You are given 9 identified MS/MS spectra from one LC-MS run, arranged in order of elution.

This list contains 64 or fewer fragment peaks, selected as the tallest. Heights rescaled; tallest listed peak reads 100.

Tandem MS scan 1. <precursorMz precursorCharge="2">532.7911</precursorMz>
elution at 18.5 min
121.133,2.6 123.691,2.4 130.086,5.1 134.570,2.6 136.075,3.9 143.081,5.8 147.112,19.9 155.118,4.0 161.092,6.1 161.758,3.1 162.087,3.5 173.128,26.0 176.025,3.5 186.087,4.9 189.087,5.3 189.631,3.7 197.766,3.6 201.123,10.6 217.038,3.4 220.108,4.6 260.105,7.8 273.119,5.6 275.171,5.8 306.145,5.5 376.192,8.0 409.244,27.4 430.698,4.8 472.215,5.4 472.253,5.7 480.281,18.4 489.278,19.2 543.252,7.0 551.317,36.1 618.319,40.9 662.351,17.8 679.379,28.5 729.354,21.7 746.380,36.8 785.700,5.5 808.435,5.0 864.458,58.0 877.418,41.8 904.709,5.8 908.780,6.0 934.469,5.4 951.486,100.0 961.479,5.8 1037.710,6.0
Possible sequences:
1. ISGQQAAYVK: firm
Mods: none; Neutral mass: 1063.568 Da
Annotated peaks:
  951.486 y9
  864.458 y8
  551.317 y5
  679.379 y6
  409.244 y3
  173.128 a2
  147.112 y1
  480.281 y4
  662.351 y6-NH3
  201.123 b2
  143.081 internal-AA
  273.119 internal-SGQ
  306.145 internal-AAY
  934.469 y9-NH3
  130.086 y1-NH3
  186.087 internal-GQ
  136.075 imm(Y)
Apparently also in the isolation window: STMQELNSR (2+), giving b2 189.087, y3 376.192, y4 489.278, y5 618.319, y6 746.380, y7 877.418

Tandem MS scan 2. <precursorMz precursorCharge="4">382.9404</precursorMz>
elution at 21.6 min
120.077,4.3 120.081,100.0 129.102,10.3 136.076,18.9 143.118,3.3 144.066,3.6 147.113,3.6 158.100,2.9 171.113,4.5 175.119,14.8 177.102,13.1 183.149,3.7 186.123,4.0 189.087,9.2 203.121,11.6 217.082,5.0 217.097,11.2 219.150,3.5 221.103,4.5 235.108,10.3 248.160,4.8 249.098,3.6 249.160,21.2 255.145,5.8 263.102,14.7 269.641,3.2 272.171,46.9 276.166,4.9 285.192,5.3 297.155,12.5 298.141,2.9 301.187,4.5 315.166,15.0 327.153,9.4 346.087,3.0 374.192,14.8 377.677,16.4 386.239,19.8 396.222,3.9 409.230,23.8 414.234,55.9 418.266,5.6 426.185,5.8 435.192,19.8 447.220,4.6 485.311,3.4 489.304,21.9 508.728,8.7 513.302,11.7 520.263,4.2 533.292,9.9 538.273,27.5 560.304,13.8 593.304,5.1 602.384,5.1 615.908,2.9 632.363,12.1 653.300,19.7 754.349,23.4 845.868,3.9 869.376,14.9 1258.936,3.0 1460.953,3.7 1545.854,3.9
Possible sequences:
1. KGEVVFDTDEHPR: firm
Mods: none; Neutral mass: 1527.732 Da
Annotated peaks:
  120.081 imm(F)
  414.234 b4
  272.171 y2
  538.273 y4
  409.230 y3
  754.349 y6
  386.239 a4
  435.192 y7^2+
  653.300 y5
  377.677 y6^2+
  315.166 b3
  869.376 y7
  175.119 y1
  263.102 internal-FD
  297.155 b3-H2O
  513.302 b5
  235.108 internal-FD-CO
  327.153 y5^2+
  189.087 internal-DT-CO
  508.728 y8^2+
  426.185 y7-H2O^2+
  255.145 y2-NH3
  217.082 internal-DT
  520.263 y4-H2O
  186.123 b2
  396.222 b4-H2O
  485.311 a5
  269.641 y4^2+
  298.141 b3-NH3

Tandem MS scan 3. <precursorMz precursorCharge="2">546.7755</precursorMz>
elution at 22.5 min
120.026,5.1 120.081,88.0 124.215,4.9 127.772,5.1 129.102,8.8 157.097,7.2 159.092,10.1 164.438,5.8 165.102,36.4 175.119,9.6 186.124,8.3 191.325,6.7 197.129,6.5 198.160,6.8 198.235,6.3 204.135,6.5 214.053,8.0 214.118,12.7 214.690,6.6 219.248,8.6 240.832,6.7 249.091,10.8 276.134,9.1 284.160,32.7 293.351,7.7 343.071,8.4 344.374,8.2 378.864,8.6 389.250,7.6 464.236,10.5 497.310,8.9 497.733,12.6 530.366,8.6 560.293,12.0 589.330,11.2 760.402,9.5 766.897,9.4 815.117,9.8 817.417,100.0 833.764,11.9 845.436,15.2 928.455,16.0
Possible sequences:
1. FQGGNAETLR: firm
Mods: none; Neutral mass: 1091.536 Da
Annotated peaks:
  817.417 y8
  120.081 imm(F)
  928.455 y9-NH3
  589.330 y5
  464.236 y9-H2O^2+
  175.119 y1
  760.402 y7
  276.134 b2
  389.250 y3

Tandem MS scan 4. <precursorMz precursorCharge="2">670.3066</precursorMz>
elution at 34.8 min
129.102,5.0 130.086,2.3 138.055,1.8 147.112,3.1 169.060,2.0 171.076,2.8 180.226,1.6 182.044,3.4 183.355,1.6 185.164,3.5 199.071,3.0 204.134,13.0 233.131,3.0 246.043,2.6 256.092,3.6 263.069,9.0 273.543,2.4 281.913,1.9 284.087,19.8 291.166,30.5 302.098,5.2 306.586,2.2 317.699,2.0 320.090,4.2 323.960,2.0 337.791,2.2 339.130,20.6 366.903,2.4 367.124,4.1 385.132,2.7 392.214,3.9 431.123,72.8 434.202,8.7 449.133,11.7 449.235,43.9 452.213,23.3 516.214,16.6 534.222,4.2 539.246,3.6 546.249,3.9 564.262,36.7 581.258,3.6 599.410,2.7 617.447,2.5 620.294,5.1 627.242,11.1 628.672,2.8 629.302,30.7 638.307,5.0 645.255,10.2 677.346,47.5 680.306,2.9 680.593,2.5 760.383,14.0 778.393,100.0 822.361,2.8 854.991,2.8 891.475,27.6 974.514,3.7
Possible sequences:
1. EGDM[+15.9949]ITLDGTSGK: firm
Mods: oxidation on M4; Neutral mass: 1338.599 Da
Annotated peaks:
  778.393 y8
  431.123 b4-H2O
  677.346 y7
  449.235 y5
  564.262 y6
  291.166 y3
  891.475 y9
  284.087 b3-H2O
  760.383 y8-H2O
  204.134 y2
  449.133 b4
  645.255 b6-H2O
  263.069 internal-DM[+15.9949]
  302.098 b3
  638.307 prec-CH4SO^2+
  129.102 y1-H2O
  320.090 internal-GDM[+15.9949]
  546.249 y6-H2O
  392.214 y4
  974.514 y10-CH4SO
  147.112 y1
  385.132 b4-CH4SO
  130.086 y1-NH3
  169.060 b2-H2O

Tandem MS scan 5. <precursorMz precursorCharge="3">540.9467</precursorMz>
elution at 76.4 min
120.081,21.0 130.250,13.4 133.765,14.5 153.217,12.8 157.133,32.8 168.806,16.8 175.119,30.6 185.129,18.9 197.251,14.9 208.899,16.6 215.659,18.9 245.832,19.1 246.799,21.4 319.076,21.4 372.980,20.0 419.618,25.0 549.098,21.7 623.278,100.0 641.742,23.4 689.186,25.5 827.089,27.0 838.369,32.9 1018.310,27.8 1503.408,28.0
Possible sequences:
1. ALLDVGTISQGEFDR: good
Mods: none; Neutral mass: 1619.818 Da
Annotated peaks:
  623.278 y5
  838.369 y7
  157.133 a2
  175.119 y1
  120.081 imm(F)
  185.129 b2

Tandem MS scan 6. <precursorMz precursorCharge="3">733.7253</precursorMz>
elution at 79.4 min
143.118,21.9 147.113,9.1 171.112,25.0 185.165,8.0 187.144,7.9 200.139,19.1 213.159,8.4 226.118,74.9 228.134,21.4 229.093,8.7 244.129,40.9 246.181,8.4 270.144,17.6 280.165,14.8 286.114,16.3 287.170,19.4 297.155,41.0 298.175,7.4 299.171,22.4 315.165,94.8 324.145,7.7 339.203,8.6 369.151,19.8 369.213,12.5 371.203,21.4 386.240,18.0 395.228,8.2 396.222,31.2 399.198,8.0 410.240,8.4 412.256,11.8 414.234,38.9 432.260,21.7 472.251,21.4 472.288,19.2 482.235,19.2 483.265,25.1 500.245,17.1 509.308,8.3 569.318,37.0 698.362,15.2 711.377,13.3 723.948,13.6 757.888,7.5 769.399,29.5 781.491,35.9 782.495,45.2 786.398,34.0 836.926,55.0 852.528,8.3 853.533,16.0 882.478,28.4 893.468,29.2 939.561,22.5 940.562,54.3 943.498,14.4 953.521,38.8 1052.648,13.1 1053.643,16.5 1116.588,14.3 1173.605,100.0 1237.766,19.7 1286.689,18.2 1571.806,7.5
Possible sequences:
1. GSVAVITGGGGGIGYAIAEHWVK: firm
Mods: none; Neutral mass: 2198.154 Da
Annotated peaks:
  1173.605 y10
  315.165 b4
  226.118 b3-H2O
  836.926 y17^2+
  297.155 b4-H2O
  244.129 b3
  414.234 b5
  953.521 y8
  569.318 y4
  786.398 y16^2+
  396.222 b5-H2O
  769.399 y6
  893.468 y18^2+
  882.478 y7
  171.112 internal-VA
  143.118 internal-VA-CO
  432.260 y3
  287.170 a4
  1286.689 y11
  386.240 a5
  698.362 y5
  1116.588 y9
  147.113 y1
  229.093 internal-GGGG
  213.159 internal-VI
  246.181 y2
  509.308 b6-H2O
  185.165 internal-VI-CO
  324.145 internal-HW
  1571.806 y16
  757.888 y15^2+
Apparently also in the isolation window: QVALLSAPLVPVTR (2+), giving b2 228.134, b3 299.171, b4 412.256, y4 472.288, y7 781.491, y8 852.528, y9 939.561, y10 1052.648

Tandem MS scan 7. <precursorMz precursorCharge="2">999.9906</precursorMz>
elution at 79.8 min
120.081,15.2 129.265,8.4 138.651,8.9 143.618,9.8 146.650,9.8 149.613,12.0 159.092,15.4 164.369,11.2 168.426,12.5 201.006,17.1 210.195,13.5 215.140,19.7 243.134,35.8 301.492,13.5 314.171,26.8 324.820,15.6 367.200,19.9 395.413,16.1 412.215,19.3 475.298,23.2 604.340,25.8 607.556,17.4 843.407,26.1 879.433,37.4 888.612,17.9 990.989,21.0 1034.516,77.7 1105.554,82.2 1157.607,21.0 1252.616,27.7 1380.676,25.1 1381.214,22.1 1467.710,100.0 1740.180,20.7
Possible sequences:
1. ELAAFSQFASDLDEATRK: firm
Mods: none; Neutral mass: 1997.967 Da
Annotated peaks:
  1467.710 y13
  1105.554 y10
  1034.516 y9
  243.134 b2
  1252.616 y11
  314.171 b3
  843.407 y15^2+
  604.340 y5
  1380.676 y12
  475.298 y4
  990.989 prec-H2O^2+
  367.200 b4-H2O
  215.140 a2
  120.081 imm(F)

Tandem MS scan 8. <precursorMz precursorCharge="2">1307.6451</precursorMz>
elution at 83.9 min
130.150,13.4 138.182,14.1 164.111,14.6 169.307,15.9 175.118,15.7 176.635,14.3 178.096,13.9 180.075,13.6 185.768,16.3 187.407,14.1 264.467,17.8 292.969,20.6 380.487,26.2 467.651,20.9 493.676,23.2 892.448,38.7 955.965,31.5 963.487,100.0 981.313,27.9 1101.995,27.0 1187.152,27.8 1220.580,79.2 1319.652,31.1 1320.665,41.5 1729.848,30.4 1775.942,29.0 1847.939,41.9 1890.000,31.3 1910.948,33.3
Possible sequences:
1. LLYEANPM[+15.9949]SFIVEQAGGGSITGTSR: good
Mods: oxidation on M8; Neutral mass: 2613.276 Da
Annotated peaks:
  963.487 y11
  1220.580 y13
  1320.665 y14 iso1
  892.448 y10
  1910.948 y19
  955.965 y19^2+
  1319.652 y14
  175.118 y1

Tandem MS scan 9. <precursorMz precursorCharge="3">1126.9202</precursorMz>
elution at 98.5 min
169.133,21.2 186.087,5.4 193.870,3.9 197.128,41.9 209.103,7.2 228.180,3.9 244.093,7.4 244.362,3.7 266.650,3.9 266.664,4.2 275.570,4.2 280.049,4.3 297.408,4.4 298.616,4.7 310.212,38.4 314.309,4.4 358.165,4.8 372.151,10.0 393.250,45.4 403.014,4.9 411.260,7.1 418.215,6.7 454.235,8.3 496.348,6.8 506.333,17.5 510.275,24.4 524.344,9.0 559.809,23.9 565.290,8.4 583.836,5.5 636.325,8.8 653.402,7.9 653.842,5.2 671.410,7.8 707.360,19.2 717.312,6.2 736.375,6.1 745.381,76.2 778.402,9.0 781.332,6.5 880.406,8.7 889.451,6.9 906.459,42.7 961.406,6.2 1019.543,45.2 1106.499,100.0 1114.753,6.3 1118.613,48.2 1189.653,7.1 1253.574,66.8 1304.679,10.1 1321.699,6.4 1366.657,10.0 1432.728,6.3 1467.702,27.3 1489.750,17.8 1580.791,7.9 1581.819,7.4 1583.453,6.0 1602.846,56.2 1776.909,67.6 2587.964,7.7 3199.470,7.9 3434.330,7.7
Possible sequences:
1. HAGWIAAAGALVADQGIPVLTLFPEVEFDQDK: firm
Mods: none; Neutral mass: 3377.739 Da
Annotated peaks:
  1106.499 y9
  745.381 b16^2+
  1776.909 y15
  1253.574 y10
  1602.846 b17
  1118.613 b12
  1019.543 b11
  906.459 b10
  197.128 internal-PV
  310.212 internal-IPV
  1467.702 y12
  510.275 b11^2+
  559.809 b12^2+
  169.133 internal-PV-CO
  707.360 b7
  1489.750 b16
  1304.679 b14
  1366.657 y11
  372.151 internal-ADQG
  524.344 internal-PVLTL
  778.402 b8
  636.325 b6
  880.406 y7
  565.290 b5
  1580.791 y13
  671.410 internal-PVLTLF
  244.093 internal-DQ
  209.103 b2
  411.260 internal-PVLT
  1189.653 b13
  418.215 b9^2+
  781.332 y6
  1432.728 b15
  717.312 internal-PEVEFD
  736.375 b16-H2O^2+
  186.087 internal-QG

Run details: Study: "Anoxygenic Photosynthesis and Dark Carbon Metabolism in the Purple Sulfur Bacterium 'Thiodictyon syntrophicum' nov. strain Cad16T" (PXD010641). Sample: Candidatus Thiodictyon syntrophicum str. Cad16. Purple sulfur bacterium str. Cad16T cultures were incubated in dialysis bags in the Lake Cadagno chemocline for three months. Samples were taken during day (light) and night (dark) to compare the proteome by label-free quantitative proteomics. Sample details: strain: Cad16T; genome: GCA_002813775.1; material: cells from in situ dialysis bag culture; medium: autotrophic Pfennig's medium II; setting: Lake Cadagno chemocline, in situ. The peptides come from proteins digested with trypsin. Spectra were acquired by HCD fragmentation; the instrument was Q Exactive.